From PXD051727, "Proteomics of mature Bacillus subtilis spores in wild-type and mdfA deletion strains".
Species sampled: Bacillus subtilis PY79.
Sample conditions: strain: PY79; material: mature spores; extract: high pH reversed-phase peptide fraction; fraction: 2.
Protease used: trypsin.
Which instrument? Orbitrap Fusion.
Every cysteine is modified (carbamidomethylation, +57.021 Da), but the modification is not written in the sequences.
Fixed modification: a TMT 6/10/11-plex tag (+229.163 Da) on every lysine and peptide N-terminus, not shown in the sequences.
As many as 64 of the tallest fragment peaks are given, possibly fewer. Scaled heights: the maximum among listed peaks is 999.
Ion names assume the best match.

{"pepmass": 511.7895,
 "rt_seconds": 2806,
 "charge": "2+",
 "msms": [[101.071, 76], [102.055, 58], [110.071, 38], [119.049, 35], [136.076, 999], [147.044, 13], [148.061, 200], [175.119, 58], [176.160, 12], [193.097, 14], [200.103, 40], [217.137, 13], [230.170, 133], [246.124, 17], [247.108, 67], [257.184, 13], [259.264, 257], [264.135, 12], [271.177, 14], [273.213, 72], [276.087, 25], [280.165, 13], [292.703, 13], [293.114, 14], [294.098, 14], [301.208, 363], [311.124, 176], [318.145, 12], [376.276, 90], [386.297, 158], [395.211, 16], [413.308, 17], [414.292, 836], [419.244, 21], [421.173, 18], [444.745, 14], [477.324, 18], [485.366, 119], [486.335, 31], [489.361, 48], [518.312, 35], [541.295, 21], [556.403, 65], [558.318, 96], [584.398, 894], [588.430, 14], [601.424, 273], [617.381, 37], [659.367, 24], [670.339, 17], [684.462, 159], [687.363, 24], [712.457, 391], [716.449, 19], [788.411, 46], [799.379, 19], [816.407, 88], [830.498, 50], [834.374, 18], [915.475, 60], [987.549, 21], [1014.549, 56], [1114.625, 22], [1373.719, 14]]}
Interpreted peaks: 101.071 is imm Q | 102.055 is imm E | 136.076 is imm Y | 148.061 is y1 | 200.103 is int. AQ | 230.170 is cleaved tag | 273.213 is a1 | 293.114 is y2-H2O | 301.208 is b1 | 311.124 is y2 | 386.297 is a2 | 414.292 is b2 | 421.173 is y3-H2O | 485.366 is a3 | 556.403 is a4 | 584.398 is b4 | 684.462 is a5 | 712.457 is b5
Interpretation: AIVAQYE
Chance of being right: 95%
Formula: C44[13C]4H76N9[15N]O14
Precursor error: -0.2 ppm
Share of listed intensity explained: 72%
Backbone bonds with an ion: 5 of 6
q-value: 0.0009
Residues whose order the peaks leave open: V3-A4
Probable co-eluting peptide: RGDEEVVVMIR (3+), giving 175.119 is y1 | 419.244 is y3 | 518.312 is y4 | 558.318 is b3 | 617.381 is y5 | 687.363 is b4 | 716.449 is y6 | 816.407 is b5 | 915.475 is b6 | 1014.549 is b7